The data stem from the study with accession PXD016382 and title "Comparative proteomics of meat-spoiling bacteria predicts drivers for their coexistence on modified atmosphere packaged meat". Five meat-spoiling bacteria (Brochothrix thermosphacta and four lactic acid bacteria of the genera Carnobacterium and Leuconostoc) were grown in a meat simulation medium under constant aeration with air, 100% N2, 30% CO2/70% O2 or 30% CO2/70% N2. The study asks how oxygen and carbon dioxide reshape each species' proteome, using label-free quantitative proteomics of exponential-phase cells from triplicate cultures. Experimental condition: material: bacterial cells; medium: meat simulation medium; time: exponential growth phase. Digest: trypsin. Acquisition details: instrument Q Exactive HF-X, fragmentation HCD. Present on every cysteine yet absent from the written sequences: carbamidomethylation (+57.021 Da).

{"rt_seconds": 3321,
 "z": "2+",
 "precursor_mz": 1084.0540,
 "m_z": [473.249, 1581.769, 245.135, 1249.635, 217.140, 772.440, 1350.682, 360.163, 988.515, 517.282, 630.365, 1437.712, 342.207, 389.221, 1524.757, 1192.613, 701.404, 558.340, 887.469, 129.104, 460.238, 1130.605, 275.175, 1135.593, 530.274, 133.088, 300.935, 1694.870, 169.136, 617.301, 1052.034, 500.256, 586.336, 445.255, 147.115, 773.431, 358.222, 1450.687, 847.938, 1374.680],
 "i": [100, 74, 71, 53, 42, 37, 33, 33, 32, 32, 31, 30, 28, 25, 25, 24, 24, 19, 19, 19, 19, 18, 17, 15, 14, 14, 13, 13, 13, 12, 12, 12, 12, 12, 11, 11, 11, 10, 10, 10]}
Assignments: 129.104 -> y1-18, 147.115 -> y1, 217.140 -> a2, 245.135 -> b2, 275.175 -> y3, 342.207 -> int LDI, 358.222 -> b3, 360.163 -> int MLD, 389.221 -> y4, 445.255 -> a4, 473.249 -> b4, 500.256 -> y5-17, 517.282 -> y5, 558.340 -> a5, 586.336 -> b5, 630.365 -> y6, 701.404 -> y7, 772.440 -> y8, 847.938 -> y18^2, 887.469 -> y9, 988.515 -> y10, 1135.593 -> y11, 1192.613 -> y12, 1249.635 -> y13, 1350.682 -> y14, 1437.712 -> y15, 1524.757 -> y16, 1581.769 -> y17, 1694.870 -> y18
Proposed sequence: IMLDIGSSTGGFTDAALQNGAK
Reliability: secure, 99%
Modifications: none; Precursor mass error: +14.2 ppm; Explained intensity: 86%; From protein: TlyA family RNA methyltransferase (RAK27_06620, A0AAW9JPD8); Residues: 84-105; Measured neutral mass: 2166.093 Da